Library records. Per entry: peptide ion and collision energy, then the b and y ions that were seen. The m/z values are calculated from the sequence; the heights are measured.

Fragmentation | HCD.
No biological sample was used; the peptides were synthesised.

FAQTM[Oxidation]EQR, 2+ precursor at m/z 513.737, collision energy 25
175.119 (16) [y1]
219.113 (60) [b2]
290.131 (2) [y4^2]
303.178 (17) [y2]
347.171 (20) [b3]
404.685 (73) [y6^2]
432.220 (19) [y3]
440.203 (27) [y7^2]
448.219 (5) [b4]
579.255 (24) [y4]
595.254 (2) [b5]
680.303 (87) [y5]
724.297 (3) [b6]
808.362 (100) [y6]
852.356 (2) [b7]
879.399 (30) [y7]

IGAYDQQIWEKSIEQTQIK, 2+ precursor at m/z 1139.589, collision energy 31
147.113 (9) [y1]
171.113 (13) [b2]
242.150 (31) [b3]
260.197 (22) [y2]
388.255 (16) [y3]
405.213 (7) [b4]
489.303 (34) [y4]
520.240 (21) [b5]
617.362 (31) [y5]
648.299 (20) [b6]
695.372 (5) [y11^2]
746.404 (39) [y6]
776.357 (56) [b7]
831.412 (4) [b14^2]
859.488 (15) [y7]
879.973 (28) [y14^2]
889.441 (36) [b8]
895.441 (6) [b15^2]
937.486 (25) [y15^2]
945.965 (11) [b16^2]
946.520 (59) [y8]
1009.995 (12) [b17^2]
1019.018 (15) [y16^2]
1054.537 (12) [y17^2]
1074.615 (42) [y9]
1075.521 (20) [b9]
1083.047 (16) [y18^2]
1203.658 (44) [y10]
1332.658 (3) [b11]
1389.737 (100) [y11]
1419.690 (11) [b12]
1502.821 (39) [y12]
1532.774 (9) [b13]
1630.880 (10) [y13]
1661.817 (9) [b14]
1758.938 (7) [y14]
1873.965 (6) [y15]

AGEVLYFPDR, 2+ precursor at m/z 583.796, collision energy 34
129.066 (22) [b2]
175.119 (28) [y1]
258.108 (60) [b3]
290.146 (1) [y2]
357.177 (16) [b4]
387.199 (25) [y3]
470.261 (4) [b5]
534.267 (47) [y4]
697.330 (100) [y5]
810.414 (85) [y6]
909.483 (24) [y7]
1038.526 (2) [y8]
1095.547 (2) [y9]

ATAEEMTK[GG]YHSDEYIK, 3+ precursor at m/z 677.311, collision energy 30
147.113 (35) [y1]
173.092 (71) [b2]
244.129 (5) [b3]
260.197 (15) [y2]
446.214 (5) [y7^2]
502.214 (7) [b5]
527.746 (6) [y8^2]
552.303 (12) [y4]
648.815 (26) [y9^2]
667.330 (7) [y5]
699.338 (63) [y10^2]
754.362 (23) [y6]
764.859 (66) [y11^2]
829.380 (73) [y12^2]
891.421 (31) [y7]
893.901 (75) [y13^2]
929.420 (100) [y14^2]
979.944 (8) [y15^2]
1054.484 (35) [y8]
1296.622 (10) [y9]

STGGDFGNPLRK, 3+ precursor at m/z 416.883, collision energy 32
147.113 (10) [y1]
189.087 (23) [b2]
257.179 (17) [y4^2]
303.214 (9) [y2]
314.200 (4) [y5^2]
342.711 (7) [y6^2]
416.245 (27) [y7^2]
416.298 (10) [y3]
418.157 (3) [b5]
473.759 (7) [y8^2]
502.270 (7) [y9^2]
513.351 (100) [y4]
530.780 (23) [y10^2]
581.304 (2) [y11^2]
627.394 (19) [y5]
684.415 (56) [y6]
831.484 (12) [y7]
946.510 (3) [y8]
1003.532 (2) [y9]

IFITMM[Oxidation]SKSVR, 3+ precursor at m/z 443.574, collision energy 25
175.119 (3) [y1]
261.160 (19) [b2]
361.219 (3) [y3]
362.195 (2) [y6^2]
427.715 (13) [y7^2]
478.239 (45) [y8^2]
489.314 (1) [y4]
534.781 (100) [y9^2]
608.315 (50) [y10^2]
723.382 (5) [y6]
854.422 (5) [y7]
955.470 (6) [y8]

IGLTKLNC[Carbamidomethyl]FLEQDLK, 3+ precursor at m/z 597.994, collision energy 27
147.113 (25) [y1]
171.113 (29) [b2]
260.197 (33) [y2]
284.197 (11) [b3]
373.208 (7) [y6^2]
375.224 (9) [y3]
450.752 (9) [b8^2]
503.282 (27) [y4]
526.758 (12) [y8^2]
632.325 (73) [y5]
704.369 (22) [y11^2]
740.466 (18) [b7]
745.409 (82) [y6]
754.893 (60) [y12^2]
811.435 (31) [y13^2]
839.945 (100) [y14^2]
892.477 (81) [y7]
900.497 (22) [b8]
1047.566 (22) [b9]
1052.508 (48) [y8]